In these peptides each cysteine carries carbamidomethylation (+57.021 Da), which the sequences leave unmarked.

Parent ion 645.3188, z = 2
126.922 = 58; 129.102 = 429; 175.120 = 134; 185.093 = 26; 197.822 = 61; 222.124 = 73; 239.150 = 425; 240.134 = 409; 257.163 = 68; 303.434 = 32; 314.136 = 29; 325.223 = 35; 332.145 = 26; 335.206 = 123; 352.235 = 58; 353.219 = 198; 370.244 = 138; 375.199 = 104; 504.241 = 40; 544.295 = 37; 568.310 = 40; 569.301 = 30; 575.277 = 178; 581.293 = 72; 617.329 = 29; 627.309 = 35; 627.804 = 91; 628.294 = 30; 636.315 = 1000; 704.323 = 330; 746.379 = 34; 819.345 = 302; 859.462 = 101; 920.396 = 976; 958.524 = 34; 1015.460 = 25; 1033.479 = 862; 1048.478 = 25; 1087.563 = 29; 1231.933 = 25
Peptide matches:
* QKITDEAEAER - very high
Mods: none
Theoretical neutral mass: 1288.6259 Da
Precursor error: -2.2 ppm
Bond coverage: 9 of 10
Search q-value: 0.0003
Protein's organism: Stylophora pistillata
Measured neutral mass: 1288.623 Da
Stretches of unproven order: A9-E10
Assignments: 175.120 (y1) | 375.199 (y3) | 504.241 (y4) | 575.277 (y5) | 704.323 (y6) | 819.345 (y7) | 920.396 (y8) | 1033.479 (y9) | 581.293 (y10^2) | 257.163 (b2) | 370.244 (b3) | 1015.460 (y9-H2O) | 239.150 (b2-H2O) | 240.134 (b2-NH3) | 352.235 (b3-H2O) | 353.219 (b3-NH3) | 568.310 (b5-H2O) | 569.301 (b5-NH3) | 636.315 (precursor-H2O^2)

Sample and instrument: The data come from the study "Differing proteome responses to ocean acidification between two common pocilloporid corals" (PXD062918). Taxon: Stylophora pistillata. Sample details: material: whole body tissue; treatment: seawater pCO2 ~940 ppm; time: 62 days; medium: seawater at 28 C; method: Q Exactive HF, label-free. Proteins were proteolysed with trypsin. MS2 fragmentation method: HCD.